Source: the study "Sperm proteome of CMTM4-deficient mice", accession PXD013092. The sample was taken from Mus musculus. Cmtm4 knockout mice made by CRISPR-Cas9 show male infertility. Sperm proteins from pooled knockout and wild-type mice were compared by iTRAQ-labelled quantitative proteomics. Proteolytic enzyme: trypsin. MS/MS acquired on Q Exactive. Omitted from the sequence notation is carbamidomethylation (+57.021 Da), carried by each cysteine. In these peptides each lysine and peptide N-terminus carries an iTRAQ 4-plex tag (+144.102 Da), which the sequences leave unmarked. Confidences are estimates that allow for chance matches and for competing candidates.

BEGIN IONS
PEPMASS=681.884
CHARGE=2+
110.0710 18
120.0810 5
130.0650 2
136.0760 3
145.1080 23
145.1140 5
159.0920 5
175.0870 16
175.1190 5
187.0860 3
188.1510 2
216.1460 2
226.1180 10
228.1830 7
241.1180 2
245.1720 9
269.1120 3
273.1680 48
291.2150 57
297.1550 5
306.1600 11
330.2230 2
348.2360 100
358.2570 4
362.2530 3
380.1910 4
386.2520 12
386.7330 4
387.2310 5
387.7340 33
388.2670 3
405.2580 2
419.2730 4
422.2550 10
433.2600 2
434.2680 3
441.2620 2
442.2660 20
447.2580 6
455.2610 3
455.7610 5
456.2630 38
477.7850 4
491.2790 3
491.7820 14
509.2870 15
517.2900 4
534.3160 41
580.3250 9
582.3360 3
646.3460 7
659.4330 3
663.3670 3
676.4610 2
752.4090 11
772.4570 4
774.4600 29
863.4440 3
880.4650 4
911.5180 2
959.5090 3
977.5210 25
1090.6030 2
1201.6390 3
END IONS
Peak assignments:
ion	m/z
whole tag	145.11
a1	245.17
b1	273.17
y1	291.22
int PQA	297.16
a2	358.26
b2	386.25
y2	422.26
y3-H2O	491.28
y3	509.29
y4	580.33
y5-H2O	663.37
y6	752.41
y7-NH3	863.44
y7	880.47
y8-H2O	959.51
y8	977.52
y9	1090.60
Best hit: QIPQATASMK [99%]
Modified residues: only the fixed ones; Chemical formula: C53[13C]6H103N15[15N]2O17S; Calculated monoisotopic mass: 1361.7581 Da; Cleavages seen: 8 of 9; Neutral mass: 1361.753 Da